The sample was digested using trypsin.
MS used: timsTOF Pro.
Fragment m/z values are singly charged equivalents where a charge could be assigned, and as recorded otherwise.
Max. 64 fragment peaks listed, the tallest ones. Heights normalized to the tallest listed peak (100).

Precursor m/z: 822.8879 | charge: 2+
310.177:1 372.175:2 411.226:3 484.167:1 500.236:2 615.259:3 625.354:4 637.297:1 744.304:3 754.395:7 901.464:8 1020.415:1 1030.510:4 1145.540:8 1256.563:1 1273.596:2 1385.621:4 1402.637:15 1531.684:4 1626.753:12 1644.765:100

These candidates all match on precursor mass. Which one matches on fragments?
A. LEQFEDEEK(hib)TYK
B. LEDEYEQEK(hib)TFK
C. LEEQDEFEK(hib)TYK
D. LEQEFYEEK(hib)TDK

(C)
Ion matches (b and y): 7 for A, 2 for B, 16 for C and 4 for D.

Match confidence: fairly confident, 90%
Assignments:
310.177: y2
372.175: b3
411.226: y3
500.236: b4
615.259: b5
625.354: y4
637.297: y9(2+)
744.304: b6
754.395: y5
901.464: y6
1020.415: b8
1030.510: y7
1145.540: y8
1256.563: y9-17
1273.596: y9
1385.621: y10-17
1402.637: y10
1531.684: y11
1644.765: precursor